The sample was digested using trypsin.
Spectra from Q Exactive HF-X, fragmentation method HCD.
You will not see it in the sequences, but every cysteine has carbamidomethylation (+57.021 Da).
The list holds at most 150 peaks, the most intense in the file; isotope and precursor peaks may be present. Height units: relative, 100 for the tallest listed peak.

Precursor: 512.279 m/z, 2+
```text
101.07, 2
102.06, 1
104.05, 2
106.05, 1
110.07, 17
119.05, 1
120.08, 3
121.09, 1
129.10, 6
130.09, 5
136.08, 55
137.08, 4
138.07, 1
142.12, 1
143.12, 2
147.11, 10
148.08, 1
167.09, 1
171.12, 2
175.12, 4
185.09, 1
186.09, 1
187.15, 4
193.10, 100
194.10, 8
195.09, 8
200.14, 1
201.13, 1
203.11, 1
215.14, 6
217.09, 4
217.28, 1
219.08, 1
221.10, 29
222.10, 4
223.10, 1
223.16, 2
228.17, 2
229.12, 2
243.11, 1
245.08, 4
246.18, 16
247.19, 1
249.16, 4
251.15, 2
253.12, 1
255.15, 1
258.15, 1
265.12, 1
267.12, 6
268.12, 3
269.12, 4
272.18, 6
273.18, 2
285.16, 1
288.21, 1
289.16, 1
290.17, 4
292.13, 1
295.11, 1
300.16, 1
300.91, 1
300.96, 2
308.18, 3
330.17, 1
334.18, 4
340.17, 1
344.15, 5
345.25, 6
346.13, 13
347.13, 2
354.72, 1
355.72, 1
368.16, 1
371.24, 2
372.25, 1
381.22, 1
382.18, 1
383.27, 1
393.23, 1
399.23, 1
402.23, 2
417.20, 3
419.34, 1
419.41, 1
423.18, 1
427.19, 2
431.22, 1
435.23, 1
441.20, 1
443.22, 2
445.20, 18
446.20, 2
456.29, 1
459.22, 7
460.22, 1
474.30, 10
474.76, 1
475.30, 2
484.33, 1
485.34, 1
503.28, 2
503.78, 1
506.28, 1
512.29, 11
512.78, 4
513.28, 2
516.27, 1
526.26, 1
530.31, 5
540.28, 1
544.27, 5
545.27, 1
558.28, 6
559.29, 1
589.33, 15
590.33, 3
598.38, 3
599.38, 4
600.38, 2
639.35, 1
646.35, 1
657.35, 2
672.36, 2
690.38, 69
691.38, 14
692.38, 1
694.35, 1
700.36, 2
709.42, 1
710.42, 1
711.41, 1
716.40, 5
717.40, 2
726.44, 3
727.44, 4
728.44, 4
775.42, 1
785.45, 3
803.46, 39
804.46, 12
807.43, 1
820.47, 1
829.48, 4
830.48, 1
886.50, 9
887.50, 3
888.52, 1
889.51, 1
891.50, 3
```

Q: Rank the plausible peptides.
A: GYITDEVVK
Posterior probability: 99%

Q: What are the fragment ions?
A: 147.11 y1 | 246.18 y2 | 345.25 y3 | 474.30 y4 | 589.33 y5 | 690.38 y6 | 803.46 y7 | 402.23 y7²⁺ | 221.10 b2 | 334.18 b3 | 435.23 b4 | 129.10 y1-H2O | 130.09 y1-NH3 | 228.17 y2-H2O | 456.29 y4-H2O | 672.36 y6-H2O | 785.45 y7-H2O | 393.23 y7-H2O²⁺ | 474.76 y8-H2O²⁺ | 193.10 a2 | 503.28 precursor-H2O²⁺ | 187.15 int(IT-CO) | 201.13 int(EV-CO) | 215.14 int(IT) | 217.09 int(TD) | 229.12 int(EV) | 245.08 int(DE) | 330.17 int(ITD) | 344.15 int(DEV) | 346.13 int(TDE) | 443.22 int(DEVV) | 445.20 int(TDEV) | 459.22 int(ITDE) | 102.06 imm(E) | 136.08 imm(Y) | 137.08 imm(Y) M+1 | 194.10 a2 M+1 | 222.10 b2 M+1 | 223.10 b2 M+2 | 247.19 y2 M+1 | 347.13 int(TDE) M+1 | 446.20 int(TDEV) M+1 | 460.22 int(ITDE) M+1 | 475.30 y4 M+1 | 503.78 precursor-H2O²⁺ M+1 | 590.33 y5 M+1 | 691.38 y6 M+1 | 692.38 y6 M+2 | 804.46 y7 M+1